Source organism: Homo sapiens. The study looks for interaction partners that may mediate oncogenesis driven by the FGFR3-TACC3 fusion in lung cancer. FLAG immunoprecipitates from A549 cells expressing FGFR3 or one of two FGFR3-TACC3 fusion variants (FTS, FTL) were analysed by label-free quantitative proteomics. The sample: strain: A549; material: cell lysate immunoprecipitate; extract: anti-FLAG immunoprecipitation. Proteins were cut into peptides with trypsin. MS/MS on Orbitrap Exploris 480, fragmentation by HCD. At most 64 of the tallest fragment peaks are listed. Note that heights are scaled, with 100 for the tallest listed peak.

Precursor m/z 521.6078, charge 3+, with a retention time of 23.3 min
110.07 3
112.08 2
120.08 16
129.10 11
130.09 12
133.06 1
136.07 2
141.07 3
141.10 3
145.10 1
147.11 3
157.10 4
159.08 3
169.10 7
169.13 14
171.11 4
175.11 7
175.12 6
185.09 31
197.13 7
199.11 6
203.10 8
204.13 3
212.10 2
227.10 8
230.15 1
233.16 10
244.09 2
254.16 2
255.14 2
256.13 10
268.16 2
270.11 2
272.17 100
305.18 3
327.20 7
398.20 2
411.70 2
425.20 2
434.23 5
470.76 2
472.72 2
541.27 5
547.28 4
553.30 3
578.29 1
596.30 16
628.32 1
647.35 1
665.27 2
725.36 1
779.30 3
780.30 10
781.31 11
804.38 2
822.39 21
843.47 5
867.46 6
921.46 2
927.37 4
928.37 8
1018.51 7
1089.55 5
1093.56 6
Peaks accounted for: int(AP-CO) (141.10); int(AP) (169.10); int(PV-CO) (169.13); int(PT-CO) (171.11); a2 (175.11); y1 (175.12); b2-H2O (185.09); int(PV) (197.13); int(PT) (199.11); b2 (203.10); int(PE) (227.10); int(TK) (230.15); y2-H2O (254.16); y2-NH3 (255.14); b3-H2O (256.13); int(APV) (268.16); int(PGD) (270.11); y2 (272.17); int(PTK) (327.20); int(KPGD) (398.20); int(PEPT) (425.20); y8²⁺ (434.23); y5 (541.27); y10²⁺ (547.28); int(PEPTK) (553.30); int(PTKPGD) (596.30); y8 (867.46); y10 (1093.56)
Match: TTAPVPEPTKPGDPR
Confidence: 0.90
Other candidates: nothing close
Modified residues: none | Elemental formula: C68H111N19O23 | Calculated monoisotopic mass: 1561.8100 Da | Share of listed intensity explained: 61% | Protein: Zinc finger CCCH domain-containing protein 18 (ZC3H18, Q86VM9) | Residues: 652-666 | Protein's organism: Homo sapiens | Neutral mass: 1561.802 Da